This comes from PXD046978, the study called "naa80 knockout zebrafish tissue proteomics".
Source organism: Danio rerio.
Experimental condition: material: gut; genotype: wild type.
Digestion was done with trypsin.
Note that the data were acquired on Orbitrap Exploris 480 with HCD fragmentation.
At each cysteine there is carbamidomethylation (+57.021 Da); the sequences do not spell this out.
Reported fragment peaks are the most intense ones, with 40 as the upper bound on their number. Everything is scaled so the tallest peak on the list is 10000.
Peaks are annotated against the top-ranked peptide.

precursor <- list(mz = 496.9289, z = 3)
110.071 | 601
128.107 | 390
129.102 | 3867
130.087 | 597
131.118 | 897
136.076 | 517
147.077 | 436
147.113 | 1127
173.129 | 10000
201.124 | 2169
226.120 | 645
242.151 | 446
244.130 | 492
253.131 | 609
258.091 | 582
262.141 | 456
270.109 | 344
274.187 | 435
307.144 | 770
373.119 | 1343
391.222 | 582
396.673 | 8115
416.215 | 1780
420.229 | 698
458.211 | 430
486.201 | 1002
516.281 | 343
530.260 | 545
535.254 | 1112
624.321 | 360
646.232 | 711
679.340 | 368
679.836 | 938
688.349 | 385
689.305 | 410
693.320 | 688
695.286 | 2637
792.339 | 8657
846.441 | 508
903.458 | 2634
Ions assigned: 129.102 (y1-H2O), 130.087 (y1-NH3), 136.076 (immonium Y), 147.113 (y1), 242.151 (b2), 244.130 (y2-H2O), 262.141 (y2), 416.215 (y4), 516.281 (y9++), 530.260 (y5), 624.321 (y11++), 679.340 (y12-H2O++), 679.836 (y12-NH3++), 688.349 (y12++), 693.320 (y6), 903.458 (y8)
Candidates:
1. IQTDKPIYNPGDK (prob. 0.99)
Modified residues: none
Chemical formula: C66H105N17O22
Monoisotopic mass: 1487.7620 Da
Precursor mass error: +1.9 ppm
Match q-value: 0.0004
Peptide ends: one end was not made by the enzyme